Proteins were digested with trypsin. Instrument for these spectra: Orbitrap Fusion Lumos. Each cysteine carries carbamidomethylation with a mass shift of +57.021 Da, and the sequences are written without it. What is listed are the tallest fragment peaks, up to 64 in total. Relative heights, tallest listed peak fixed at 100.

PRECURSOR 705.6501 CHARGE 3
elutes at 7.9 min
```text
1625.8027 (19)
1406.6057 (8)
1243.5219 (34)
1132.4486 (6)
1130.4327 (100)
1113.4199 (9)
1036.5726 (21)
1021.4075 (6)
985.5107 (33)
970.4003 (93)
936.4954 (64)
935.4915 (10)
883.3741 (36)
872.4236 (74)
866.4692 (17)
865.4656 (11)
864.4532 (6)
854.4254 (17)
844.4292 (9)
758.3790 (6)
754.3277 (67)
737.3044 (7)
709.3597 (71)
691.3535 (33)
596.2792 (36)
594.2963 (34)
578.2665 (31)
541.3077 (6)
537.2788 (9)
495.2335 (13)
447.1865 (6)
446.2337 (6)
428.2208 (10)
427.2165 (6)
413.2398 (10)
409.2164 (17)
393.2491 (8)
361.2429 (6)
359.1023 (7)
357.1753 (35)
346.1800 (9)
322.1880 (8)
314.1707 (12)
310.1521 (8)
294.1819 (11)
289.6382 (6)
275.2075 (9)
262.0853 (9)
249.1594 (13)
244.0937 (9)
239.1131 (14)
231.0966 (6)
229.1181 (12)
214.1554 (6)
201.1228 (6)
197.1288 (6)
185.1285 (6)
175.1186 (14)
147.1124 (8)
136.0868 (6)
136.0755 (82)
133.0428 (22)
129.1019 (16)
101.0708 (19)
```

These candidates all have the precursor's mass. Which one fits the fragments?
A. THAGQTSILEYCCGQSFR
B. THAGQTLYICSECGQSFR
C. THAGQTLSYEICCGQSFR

B: THAGQTLYICSECGQSFR. Matched b and y ions: 10 for A, 17 for B and 12 for C.

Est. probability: 0.99
Fragment assignments:
1130.43: y9
970.40: y8
136.08: imm Y
872.42: b8
709.36: b7
754.33: y6
596.28: b6
883.37: y7
594.30: y5
1243.52: y10
985.51: b9
691.35: b7-H2O
578.27: b6-H2O
133.04: imm C(cam)
101.07: imm Q
854.43: b8-H2O
409.22: y3
239.11: b2
175.12: y1
495.23: b5
1113.42: y9-NH3
346.18: b7-H2O++
844.43: a8
537.28: y4
310.15: b3
322.19: y2
737.30: y6-NH3
289.64: b6-H2O++